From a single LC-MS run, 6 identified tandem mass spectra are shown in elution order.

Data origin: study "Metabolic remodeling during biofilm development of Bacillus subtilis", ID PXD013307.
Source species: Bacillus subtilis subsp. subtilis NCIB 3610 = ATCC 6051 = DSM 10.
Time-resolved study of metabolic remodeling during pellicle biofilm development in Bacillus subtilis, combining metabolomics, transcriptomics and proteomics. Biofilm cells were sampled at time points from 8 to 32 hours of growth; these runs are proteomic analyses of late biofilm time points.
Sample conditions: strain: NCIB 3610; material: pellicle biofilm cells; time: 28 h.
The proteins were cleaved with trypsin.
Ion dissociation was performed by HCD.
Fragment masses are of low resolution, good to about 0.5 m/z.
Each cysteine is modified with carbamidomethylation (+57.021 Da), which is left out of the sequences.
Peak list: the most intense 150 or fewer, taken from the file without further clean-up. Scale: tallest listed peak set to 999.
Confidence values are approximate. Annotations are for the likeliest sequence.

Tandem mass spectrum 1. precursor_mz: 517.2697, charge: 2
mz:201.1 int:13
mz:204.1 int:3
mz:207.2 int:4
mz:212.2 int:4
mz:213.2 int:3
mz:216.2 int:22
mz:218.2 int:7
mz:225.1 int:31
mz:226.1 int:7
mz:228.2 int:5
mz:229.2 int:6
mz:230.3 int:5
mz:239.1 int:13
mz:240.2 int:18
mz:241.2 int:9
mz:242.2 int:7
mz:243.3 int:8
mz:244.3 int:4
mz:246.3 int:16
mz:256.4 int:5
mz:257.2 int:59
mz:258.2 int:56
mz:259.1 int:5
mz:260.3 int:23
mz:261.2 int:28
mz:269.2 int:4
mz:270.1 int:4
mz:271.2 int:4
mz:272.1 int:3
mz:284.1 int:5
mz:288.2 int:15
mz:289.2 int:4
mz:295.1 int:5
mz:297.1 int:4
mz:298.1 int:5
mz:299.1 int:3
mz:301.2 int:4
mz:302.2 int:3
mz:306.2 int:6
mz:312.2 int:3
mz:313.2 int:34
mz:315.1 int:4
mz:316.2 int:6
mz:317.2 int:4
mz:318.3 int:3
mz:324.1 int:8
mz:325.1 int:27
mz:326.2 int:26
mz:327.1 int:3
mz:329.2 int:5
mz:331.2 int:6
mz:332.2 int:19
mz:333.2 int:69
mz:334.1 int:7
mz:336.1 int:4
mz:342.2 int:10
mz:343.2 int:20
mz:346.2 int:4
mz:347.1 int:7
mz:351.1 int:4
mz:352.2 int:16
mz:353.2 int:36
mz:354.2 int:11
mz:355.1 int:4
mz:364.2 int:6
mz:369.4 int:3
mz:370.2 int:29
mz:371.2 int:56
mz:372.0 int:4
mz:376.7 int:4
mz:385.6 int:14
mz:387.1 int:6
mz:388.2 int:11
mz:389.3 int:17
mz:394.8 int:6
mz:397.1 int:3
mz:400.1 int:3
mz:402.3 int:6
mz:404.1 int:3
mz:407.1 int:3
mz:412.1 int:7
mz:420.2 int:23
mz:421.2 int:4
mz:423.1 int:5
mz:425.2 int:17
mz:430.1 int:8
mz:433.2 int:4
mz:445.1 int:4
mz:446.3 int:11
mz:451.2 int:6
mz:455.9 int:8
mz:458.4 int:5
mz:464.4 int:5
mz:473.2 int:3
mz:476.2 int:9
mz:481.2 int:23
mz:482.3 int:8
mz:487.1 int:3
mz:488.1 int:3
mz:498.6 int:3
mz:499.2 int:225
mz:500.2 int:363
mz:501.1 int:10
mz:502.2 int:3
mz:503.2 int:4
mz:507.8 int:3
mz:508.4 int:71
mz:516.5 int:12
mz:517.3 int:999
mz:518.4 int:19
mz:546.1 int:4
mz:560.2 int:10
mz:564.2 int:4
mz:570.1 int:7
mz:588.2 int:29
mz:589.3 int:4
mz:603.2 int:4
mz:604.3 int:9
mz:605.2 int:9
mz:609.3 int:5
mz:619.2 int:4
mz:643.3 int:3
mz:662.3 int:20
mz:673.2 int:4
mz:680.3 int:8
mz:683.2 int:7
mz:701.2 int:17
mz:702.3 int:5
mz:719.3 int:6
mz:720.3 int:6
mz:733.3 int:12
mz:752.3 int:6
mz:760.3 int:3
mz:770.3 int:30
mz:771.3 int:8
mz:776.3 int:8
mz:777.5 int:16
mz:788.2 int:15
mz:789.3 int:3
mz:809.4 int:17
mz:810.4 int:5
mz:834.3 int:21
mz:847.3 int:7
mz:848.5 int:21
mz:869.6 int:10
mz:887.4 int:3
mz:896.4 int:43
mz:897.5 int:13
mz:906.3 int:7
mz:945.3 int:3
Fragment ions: 508.4 (p-H2O^2), 333.2 (y3), 896.4 (y8), 225.1 (b2), 770.3 (b7-H2O), 588.2 (b5), 662.3 (y6-H2O), 809.4 (y7), 425.2 (b4), 701.2 (b6), 246.3 (y2), 788.2 (b7), 897.5 (y8 M+1), 446.3 (y4), 680.3 (y6), 771.3 (b7-H2O M+1), 810.4 (y7 M+1), 702.3 (b6 M+1), 589.3 (b5 M+1), 789.3 (b7 M+1)
Ranking:
1) HSEAYLSVK (99%)
Calculated mass: 1032.5240 Da
Mass error: +0.8 ppm
Cleavages seen: 7 of 8

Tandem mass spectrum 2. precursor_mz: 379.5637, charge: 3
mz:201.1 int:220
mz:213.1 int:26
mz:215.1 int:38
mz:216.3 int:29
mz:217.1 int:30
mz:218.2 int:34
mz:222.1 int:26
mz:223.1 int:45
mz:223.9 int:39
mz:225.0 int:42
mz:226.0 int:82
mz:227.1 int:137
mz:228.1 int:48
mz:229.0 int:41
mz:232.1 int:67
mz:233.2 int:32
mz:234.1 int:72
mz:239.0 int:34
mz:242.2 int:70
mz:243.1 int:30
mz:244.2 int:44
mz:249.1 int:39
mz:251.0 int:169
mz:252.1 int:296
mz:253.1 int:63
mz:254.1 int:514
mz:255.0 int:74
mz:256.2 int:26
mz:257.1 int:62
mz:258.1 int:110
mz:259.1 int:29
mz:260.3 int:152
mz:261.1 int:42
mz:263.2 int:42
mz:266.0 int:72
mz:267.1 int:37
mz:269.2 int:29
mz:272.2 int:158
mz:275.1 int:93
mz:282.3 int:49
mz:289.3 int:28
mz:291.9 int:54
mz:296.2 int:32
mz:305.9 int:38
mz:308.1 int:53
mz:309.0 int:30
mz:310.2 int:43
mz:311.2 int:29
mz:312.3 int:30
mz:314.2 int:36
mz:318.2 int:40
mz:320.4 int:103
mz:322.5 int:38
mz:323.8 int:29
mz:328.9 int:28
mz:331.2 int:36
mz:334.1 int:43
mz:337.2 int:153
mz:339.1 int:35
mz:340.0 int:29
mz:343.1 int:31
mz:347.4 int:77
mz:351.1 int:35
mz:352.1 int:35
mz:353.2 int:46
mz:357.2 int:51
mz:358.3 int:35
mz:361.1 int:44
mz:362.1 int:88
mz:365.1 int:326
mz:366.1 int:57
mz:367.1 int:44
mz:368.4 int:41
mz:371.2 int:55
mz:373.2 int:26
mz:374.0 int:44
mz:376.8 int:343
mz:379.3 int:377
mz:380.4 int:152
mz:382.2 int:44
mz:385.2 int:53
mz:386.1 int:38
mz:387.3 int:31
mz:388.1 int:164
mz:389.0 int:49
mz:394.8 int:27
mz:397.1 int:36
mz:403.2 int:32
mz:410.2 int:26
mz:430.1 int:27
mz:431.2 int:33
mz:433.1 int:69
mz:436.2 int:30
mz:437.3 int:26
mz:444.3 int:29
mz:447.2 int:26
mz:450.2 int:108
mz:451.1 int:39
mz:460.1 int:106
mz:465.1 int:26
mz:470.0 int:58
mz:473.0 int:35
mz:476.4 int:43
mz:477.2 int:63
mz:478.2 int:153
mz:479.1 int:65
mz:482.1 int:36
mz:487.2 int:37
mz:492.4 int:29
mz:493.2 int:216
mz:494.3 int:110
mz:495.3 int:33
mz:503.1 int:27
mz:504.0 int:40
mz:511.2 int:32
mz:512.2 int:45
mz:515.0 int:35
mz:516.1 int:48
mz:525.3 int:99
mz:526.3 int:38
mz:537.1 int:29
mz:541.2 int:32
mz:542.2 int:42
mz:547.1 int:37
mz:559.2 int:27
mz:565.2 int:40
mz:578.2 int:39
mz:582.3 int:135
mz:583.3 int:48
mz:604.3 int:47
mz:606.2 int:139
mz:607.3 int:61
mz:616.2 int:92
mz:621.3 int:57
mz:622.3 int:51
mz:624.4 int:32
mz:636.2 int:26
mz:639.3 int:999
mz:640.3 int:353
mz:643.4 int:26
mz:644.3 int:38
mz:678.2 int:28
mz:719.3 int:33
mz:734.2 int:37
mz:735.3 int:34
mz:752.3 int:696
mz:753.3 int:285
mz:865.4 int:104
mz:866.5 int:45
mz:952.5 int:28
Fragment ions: 639.3 (y6), 752.3 (y7), 254.1 (b3-H2O), 640.3 (y6 M+1), 376.8 (y7^2), 753.3 (y7 M+1), 388.1 (y3), 272.2 (b3), 582.3 (y5), 258.1 (y2-NH3), 865.4 (y8), 320.4 (y6^2), 525.3 (y4), 275.1 (y2), 385.2 (b4), 389.0 (y3 M+1), 583.3 (y5 M+1), 866.5 (y8 M+1), 526.3 (y4 M+1), 952.5 (y9)
Ranking:
1) IASLLGGHLQK (99%)
Calculated mass: 1135.6713 Da
Mass error: -1.8 ppm
Cleavages seen: 8 of 10
From protein: Uncharacterized transcriptional regulatory protein YvcP (yvcP, O06978)

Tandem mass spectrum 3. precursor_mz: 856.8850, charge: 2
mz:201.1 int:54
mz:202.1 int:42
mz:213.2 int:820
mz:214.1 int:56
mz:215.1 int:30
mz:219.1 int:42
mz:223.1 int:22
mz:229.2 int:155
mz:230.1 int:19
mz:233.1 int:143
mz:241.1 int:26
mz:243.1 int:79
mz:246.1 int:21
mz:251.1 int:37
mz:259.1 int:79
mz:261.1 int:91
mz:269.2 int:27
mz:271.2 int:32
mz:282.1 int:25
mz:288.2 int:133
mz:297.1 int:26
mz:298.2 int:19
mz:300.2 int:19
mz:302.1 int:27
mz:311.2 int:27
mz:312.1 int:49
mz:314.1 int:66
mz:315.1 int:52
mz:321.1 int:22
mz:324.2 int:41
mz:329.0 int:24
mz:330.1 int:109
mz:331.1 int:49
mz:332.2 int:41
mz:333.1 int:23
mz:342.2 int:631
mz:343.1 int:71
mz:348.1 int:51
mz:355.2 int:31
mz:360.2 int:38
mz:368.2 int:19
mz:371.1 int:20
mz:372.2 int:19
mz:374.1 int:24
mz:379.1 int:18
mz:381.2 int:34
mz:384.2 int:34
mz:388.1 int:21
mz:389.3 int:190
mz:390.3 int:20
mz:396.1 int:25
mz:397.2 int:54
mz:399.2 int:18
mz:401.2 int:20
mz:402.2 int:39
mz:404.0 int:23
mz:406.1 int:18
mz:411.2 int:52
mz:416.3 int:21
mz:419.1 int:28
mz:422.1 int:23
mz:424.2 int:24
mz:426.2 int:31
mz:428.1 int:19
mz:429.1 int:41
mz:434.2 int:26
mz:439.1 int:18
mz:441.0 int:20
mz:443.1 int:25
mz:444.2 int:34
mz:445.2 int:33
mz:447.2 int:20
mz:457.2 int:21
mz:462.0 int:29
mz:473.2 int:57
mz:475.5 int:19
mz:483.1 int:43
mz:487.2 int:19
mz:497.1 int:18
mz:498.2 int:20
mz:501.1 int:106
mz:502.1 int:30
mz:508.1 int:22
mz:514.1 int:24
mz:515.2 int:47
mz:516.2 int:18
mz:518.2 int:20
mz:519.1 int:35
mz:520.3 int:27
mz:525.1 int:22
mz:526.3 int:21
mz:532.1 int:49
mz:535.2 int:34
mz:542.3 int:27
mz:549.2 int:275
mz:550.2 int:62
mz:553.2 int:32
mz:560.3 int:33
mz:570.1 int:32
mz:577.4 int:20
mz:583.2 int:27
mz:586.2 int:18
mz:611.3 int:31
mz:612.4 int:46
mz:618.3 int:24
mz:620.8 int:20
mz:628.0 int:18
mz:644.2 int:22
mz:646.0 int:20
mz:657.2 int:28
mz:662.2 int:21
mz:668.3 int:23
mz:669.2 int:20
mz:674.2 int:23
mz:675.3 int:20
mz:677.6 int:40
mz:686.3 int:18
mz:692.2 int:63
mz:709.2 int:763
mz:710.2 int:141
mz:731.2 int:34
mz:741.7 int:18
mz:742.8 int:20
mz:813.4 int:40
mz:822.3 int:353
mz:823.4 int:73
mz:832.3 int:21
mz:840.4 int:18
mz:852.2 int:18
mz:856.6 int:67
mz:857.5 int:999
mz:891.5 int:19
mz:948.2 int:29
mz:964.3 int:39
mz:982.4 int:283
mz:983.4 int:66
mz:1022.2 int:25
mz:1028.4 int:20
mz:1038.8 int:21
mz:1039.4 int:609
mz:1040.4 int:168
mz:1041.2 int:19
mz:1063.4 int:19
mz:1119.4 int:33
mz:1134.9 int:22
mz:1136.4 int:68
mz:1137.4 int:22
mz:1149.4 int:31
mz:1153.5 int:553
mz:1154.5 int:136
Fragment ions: 213.2 (b2), 709.2 (y5), 342.2 (b3), 1039.4 (y8), 1153.5 (y9), 822.3 (y6), 982.4 (y7), 549.2 (y4), 389.3 (y3), 1040.4 (y8 M+1), 710.2 (y5 M+1), 1154.5 (y9 M+1), 288.2 (y2), 823.4 (y6 M+1), 1136.4 (y9-NH3), 314.1 (a3), 983.4 (y7 M+1), 550.2 (y4 M+1), 473.2 (b4), 324.2 (b3-H2O), 731.2 (b7), 560.3 (b5), 542.3 (b5-H2O), 674.2 (b6), 1137.4 (y9-NH3 M+1), 390.3 (y3 M+1)
Ranking:
1) LVEMSNGCICCTLR (99%)
Calculated mass: 1711.7514 Da
Mass error: +2.4 ppm
Cleavages seen: 11 of 13
From protein: Zinc chaperone YciC (yciC, P94400)

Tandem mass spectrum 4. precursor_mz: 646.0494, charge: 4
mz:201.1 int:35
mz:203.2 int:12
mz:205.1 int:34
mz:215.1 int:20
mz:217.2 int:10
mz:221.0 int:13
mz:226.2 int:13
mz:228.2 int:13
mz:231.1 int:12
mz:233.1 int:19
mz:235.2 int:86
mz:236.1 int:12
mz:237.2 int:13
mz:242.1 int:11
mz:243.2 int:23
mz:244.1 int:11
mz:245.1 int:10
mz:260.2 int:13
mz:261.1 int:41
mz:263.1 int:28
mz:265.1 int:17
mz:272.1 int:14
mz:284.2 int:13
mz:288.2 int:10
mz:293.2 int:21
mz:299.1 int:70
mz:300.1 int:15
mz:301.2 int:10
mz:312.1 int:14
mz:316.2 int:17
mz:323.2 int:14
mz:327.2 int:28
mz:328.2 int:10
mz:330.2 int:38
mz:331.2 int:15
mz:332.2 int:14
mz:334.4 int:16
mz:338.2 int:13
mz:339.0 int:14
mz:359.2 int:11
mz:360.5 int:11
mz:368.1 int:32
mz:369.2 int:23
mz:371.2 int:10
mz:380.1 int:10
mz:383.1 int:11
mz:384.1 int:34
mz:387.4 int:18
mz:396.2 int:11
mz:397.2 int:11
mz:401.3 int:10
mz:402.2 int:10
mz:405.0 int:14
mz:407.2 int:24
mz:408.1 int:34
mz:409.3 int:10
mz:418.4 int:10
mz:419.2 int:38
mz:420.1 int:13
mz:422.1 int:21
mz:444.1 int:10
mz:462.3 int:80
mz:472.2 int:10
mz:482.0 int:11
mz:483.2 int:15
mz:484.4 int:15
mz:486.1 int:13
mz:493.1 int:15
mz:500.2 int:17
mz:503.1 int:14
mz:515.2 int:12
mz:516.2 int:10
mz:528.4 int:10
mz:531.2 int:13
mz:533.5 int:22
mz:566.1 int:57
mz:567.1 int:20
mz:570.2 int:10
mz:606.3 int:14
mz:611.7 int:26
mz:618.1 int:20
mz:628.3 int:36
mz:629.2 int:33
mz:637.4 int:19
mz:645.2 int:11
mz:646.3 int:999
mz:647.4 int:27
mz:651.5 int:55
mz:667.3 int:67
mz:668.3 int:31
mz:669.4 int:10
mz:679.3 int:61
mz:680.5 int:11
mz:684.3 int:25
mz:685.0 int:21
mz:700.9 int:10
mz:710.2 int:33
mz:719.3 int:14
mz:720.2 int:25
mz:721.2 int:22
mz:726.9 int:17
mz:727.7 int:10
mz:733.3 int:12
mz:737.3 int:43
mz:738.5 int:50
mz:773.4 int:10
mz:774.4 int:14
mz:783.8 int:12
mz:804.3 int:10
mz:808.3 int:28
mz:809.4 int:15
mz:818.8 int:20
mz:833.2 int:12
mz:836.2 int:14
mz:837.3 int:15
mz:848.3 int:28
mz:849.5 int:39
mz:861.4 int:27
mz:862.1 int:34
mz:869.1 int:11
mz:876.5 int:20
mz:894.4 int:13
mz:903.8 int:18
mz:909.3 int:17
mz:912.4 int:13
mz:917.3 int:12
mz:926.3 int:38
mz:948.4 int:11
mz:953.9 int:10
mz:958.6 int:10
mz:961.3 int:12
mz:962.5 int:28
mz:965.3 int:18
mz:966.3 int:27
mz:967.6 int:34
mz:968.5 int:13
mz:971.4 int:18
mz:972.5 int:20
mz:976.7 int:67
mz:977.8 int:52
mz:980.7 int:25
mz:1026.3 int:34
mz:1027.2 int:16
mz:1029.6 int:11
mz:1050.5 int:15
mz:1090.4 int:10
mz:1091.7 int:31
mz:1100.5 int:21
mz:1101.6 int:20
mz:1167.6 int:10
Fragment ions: 976.7 (y16^2), 667.3 (y5), 926.3 (y15^2), 205.1 (b2), 1026.3 (y17^2), 967.6 (y7), 710.2 (y11^2), 368.1 (b3), 668.3 (y5 M+1), 808.3 (b14^2), 861.4 (y14^2), 407.2 (y3), 774.4 (y12^2), 260.2 (y2), 531.2 (b4), 968.5 (y7 M+1), 1167.6 (y9), 804.3 (y6)
Ranking:
1) FGYYVTESSEHNAEYHPYFIK (99%)
Calculated mass: 2580.1598 Da
Mass error: +3.4 ppm
Cleavages seen: 14 of 20
From protein: Alpha-galactosidase (melA, O34645)

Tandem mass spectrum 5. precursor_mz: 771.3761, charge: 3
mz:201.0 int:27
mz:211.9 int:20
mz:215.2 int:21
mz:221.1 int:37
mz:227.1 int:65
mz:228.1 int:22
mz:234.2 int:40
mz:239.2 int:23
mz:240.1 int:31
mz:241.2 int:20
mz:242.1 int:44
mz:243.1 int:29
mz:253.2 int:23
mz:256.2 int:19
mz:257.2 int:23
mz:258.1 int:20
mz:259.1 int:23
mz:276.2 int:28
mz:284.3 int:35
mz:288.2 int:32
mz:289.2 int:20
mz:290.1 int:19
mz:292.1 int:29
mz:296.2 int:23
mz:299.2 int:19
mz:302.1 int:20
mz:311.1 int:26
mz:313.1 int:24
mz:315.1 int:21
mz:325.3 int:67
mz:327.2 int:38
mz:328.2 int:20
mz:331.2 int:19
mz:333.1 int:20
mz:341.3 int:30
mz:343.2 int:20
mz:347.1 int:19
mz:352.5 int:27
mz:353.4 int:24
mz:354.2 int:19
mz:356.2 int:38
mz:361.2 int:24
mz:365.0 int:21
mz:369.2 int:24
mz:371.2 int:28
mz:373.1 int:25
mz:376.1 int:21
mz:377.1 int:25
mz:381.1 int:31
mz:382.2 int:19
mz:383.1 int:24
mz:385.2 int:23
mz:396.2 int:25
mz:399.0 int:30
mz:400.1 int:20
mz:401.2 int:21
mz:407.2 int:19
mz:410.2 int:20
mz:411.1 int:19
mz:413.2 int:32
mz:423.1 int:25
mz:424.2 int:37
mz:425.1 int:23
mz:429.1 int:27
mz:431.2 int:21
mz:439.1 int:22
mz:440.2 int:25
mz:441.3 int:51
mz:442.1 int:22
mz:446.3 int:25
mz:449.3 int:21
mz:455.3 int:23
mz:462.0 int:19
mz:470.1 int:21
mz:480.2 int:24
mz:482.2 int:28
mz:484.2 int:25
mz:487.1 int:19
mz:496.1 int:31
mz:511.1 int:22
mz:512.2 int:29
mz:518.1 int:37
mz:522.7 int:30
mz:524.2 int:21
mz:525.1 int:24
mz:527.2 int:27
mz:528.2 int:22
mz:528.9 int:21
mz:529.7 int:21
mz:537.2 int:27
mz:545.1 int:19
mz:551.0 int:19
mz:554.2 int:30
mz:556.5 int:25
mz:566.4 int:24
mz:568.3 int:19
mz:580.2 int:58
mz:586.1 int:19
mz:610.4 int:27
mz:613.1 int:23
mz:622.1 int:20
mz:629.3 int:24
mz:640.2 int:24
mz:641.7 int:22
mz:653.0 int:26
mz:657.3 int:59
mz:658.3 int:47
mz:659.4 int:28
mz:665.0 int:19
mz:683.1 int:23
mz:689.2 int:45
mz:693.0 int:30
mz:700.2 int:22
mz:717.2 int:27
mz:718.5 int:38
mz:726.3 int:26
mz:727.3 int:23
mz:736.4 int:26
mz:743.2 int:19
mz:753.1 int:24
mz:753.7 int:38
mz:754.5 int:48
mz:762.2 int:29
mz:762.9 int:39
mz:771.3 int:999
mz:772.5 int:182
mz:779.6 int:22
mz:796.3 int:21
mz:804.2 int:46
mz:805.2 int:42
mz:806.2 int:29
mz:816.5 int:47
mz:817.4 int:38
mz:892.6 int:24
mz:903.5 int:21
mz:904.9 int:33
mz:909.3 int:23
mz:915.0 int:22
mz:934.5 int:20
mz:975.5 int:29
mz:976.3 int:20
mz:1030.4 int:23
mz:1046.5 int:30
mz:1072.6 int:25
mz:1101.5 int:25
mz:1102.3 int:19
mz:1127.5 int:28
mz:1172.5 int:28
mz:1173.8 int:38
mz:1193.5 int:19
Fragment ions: 227.1 (b2), 580.2 (y5), 234.2 (y2), 356.2 (b3), 554.2 (b5), 1127.5 (y10), 1072.6 (b10), 796.3 (b8), 365.0 (y3)
Ranking:
1) LIEPTAGNIYIDGDM[+15.9949]ITNMSK (85%)
2) none of these (15%)
Calculated mass: 2311.1076 Da
Mass error: -0.5 ppm
Cleavages seen: 9 of 20
From protein: Glycine betaine transport ATP-binding protein OpuAA (opuAA, P46920)

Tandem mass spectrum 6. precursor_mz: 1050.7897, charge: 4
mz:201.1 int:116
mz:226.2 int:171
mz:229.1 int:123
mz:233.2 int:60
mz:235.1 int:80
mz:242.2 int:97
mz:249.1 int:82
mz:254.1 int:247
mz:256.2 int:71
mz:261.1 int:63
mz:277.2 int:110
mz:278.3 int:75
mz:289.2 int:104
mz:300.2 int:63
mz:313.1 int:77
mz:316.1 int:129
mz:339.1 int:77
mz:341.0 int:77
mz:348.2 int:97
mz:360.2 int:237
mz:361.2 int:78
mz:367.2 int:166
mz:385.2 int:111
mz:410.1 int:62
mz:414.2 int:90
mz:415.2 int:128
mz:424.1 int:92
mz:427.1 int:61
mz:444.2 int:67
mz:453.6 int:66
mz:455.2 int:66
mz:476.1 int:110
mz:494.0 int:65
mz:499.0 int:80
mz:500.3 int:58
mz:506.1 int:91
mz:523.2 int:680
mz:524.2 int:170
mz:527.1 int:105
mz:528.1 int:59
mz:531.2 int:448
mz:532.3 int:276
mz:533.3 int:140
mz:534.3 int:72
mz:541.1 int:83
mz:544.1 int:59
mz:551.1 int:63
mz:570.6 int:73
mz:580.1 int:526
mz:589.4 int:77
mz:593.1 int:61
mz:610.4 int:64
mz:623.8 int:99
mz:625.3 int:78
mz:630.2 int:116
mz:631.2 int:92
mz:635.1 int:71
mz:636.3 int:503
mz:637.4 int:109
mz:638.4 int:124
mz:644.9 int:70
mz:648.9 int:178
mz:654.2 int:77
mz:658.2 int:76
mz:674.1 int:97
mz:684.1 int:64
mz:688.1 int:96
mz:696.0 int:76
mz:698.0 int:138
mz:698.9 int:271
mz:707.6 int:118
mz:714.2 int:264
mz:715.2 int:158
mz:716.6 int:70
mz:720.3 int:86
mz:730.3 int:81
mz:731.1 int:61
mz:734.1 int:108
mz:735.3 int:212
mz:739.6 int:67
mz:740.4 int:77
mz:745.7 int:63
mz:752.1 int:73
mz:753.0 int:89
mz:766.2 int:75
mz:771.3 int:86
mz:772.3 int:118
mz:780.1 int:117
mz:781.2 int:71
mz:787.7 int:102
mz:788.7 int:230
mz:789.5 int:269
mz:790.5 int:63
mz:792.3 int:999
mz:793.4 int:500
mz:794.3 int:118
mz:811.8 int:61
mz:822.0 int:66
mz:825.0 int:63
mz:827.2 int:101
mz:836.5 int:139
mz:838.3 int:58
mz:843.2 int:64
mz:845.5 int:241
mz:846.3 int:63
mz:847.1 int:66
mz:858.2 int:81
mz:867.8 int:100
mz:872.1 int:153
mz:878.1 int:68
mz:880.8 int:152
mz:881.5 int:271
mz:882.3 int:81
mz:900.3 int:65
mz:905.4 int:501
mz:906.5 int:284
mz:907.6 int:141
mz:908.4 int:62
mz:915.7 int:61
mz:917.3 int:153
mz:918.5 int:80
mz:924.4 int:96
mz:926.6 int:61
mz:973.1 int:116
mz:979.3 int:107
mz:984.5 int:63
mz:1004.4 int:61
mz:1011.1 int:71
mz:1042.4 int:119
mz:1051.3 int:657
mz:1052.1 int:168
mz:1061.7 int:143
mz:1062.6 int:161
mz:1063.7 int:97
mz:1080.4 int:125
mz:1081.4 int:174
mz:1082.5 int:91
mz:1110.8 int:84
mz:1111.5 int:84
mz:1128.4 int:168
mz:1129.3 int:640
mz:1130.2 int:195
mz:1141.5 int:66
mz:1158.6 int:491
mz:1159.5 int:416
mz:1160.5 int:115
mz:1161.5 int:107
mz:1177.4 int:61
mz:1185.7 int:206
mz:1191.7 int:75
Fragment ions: 792.3 (y8), 523.2 (y5), 636.3 (y6), 905.4 (y9), 793.4 (y8 M+1), 1158.6 (y12), 531.2 (y11^2), 1159.5 (y12 M+1), 906.5 (y9 M+1), 845.5 (b14^2), 360.2 (y4), 735.3 (y7), 524.2 (y5 M+1), 1061.7 (y11), 316.1 (b3), 415.2 (b4), 973.1 (b17^2), 637.4 (y6 M+1), 289.2 (y3), 361.2 (y4 M+1), 1004.4 (y10)
Ranking:
1) SVEVCWLDHSTVYLAALPMAHNYPLSSPGVLGVLYAGGR (90%)
Calculated mass: 4199.0972 Da
Mass error: +7.7 ppm
Cleavages seen: 14 of 38
From protein: 2,3-dihydroxybenzoate-AMP ligase (dhbE, P40871)